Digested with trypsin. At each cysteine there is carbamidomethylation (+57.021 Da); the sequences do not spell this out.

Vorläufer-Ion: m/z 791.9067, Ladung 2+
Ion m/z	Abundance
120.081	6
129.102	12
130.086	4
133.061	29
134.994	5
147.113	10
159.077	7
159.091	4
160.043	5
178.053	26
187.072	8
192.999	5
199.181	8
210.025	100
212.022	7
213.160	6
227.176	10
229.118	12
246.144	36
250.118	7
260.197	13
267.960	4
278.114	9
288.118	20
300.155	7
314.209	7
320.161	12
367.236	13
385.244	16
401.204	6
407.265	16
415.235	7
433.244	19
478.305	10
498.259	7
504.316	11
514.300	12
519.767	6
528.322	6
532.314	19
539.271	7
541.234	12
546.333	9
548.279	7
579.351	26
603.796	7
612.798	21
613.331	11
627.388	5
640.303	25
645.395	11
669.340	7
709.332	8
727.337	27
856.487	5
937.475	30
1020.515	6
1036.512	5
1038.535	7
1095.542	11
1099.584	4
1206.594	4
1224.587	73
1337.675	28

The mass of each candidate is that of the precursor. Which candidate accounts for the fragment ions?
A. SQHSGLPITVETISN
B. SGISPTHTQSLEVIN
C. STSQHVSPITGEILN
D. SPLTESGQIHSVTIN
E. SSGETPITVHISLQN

Answer: C, STSQHVSPITGEILN.

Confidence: 99%
Peak assignments: y1+ at 133.061 | int. TG at 159.077 | int. GE at 187.072 | int. IL-CO at 199.181 | int. IL at 227.176 | y2-NH3+ at 229.118 | y2+ at 246.144 | int. TGE at 288.118 | int. GEI at 300.155 | int. ITGE at 401.204 | int. PITGE at 498.259 | b10++ at 519.767 | b11-H2O++ at 539.271 | b5+ at 541.234 | b11++ at 548.279 | b12-H2O++ at 603.796 | b12++ at 612.798 | b6+ at 640.303 | b13++ at 669.340 | b7-H2O+ at 709.332 | b7+ at 727.337 | y8+ at 856.487 | b9+ at 937.475 | b10-H2O+ at 1020.515 | b10+ at 1038.535 | b11+ at 1095.542 | b12-H2O+ at 1206.594 | b12+ at 1224.587 | b13+ at 1337.675